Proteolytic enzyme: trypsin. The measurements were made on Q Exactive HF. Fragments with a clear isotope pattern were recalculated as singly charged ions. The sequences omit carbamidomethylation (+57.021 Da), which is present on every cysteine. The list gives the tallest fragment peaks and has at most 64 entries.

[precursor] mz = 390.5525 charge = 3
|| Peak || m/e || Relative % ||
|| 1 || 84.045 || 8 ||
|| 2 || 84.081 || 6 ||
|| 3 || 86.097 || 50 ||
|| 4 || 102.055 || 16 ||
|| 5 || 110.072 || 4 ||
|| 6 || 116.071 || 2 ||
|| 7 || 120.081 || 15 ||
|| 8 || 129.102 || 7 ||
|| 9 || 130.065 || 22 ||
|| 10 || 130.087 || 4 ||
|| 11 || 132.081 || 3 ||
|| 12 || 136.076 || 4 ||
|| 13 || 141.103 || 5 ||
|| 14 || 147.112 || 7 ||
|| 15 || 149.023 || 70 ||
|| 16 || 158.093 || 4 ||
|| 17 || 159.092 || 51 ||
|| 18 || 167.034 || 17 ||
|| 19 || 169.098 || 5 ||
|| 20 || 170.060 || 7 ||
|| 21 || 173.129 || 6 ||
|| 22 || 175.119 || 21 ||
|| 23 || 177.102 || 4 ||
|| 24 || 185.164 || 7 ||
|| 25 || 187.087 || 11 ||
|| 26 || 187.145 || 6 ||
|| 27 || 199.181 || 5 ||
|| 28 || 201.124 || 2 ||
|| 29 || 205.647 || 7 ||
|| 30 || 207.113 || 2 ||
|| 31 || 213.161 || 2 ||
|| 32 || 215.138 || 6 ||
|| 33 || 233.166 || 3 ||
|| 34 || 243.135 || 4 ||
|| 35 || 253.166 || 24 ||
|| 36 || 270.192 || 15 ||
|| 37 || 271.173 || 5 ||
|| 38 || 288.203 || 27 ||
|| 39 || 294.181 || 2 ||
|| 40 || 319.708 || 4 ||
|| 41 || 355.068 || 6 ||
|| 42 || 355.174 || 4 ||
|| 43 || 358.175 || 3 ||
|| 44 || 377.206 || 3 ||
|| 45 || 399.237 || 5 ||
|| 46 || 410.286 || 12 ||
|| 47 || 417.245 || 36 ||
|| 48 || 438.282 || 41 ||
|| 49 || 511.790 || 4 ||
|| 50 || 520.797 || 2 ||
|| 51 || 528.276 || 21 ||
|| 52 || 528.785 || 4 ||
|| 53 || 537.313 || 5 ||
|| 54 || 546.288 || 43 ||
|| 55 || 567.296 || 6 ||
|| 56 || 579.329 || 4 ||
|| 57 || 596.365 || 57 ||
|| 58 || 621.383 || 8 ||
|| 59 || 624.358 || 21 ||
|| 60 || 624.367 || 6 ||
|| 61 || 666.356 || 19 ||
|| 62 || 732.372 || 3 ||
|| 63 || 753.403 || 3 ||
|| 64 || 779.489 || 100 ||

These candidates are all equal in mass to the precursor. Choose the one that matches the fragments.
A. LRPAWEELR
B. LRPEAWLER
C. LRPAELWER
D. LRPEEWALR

A, LRPAWEELR. Compare the matched b and y ions: 11 for A, 6 for B, 5 for C and 4 for D.

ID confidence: confident, 99%
Peaks accounted for: 84.045 (immonium E-H2O), 86.097 (immonium L/I), 102.055 (immonium E), 141.103 (internal PA-CO), 158.093 (y1-NH3), 159.092 (immonium W), 169.098 (internal PA), 175.119 (y1), 215.138 (internal EL-CO), 243.135 (internal EL), 253.166 (b2-NH3), 270.192 (b2), 271.173 (y2-NH3), 288.203 (y2), 355.174 (internal PAW), 358.175 (y5-NH3++), 377.206 (b6++), 399.237 (y3-H2O), 410.286 (a4), 417.245 (y3), 438.282 (b4), 528.276 (y4-H2O), 528.785 (y8++), 546.288 (y4), 596.365 (a5), 624.358 (b5), 732.372 (y5), 753.403 (b6)